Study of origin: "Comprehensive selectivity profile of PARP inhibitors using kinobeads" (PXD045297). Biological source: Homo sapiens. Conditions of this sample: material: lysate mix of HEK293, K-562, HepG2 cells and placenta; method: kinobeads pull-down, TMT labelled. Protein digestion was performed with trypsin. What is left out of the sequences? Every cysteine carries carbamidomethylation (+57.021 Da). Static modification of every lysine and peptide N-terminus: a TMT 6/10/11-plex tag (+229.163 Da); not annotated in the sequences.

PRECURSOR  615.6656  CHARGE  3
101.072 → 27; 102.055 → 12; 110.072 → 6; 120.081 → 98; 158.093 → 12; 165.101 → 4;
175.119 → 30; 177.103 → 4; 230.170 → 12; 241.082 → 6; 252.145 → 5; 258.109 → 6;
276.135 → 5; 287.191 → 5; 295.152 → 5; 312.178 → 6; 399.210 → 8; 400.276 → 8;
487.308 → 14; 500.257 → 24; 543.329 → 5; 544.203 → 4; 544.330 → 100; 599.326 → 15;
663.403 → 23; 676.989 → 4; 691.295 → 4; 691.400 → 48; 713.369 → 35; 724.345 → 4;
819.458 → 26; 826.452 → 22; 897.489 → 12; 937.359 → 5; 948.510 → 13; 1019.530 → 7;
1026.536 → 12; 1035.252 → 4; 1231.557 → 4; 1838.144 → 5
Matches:
  GLSGFQEALNVTSHR (confidence 99%)
Modifications: only the fixed ones
Elemental formula: C77[13C]4H130N23[15N]O25
Explained intensity: 89%
Bonds covered: 14 of 14
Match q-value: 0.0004
Protein match: TRAF2 and NCK-interacting protein kinase (TNIK, Q9UKE5)
Organism: Homo sapiens
Observed mass: 1843.975 Da
Order not fixed by the main ion series: none
Peak labels:
101.072	imm. Q
102.055	imm. E
110.072	imm. H
120.081	imm. F
158.093	y1-NH3
175.119	y1
230.170	whole tag
258.109	internal-QE
276.135	internal-FQ
287.191	b1
295.152	y2-NH3
312.178	y2
399.210	y3
400.276	b2
487.308	b3
500.257	y4
544.330	b4
599.326	y5
663.403	a5
691.400	b5
713.369	y6
819.458	b6
826.452	y7
897.489	y8
1019.530	b8
1026.536	y9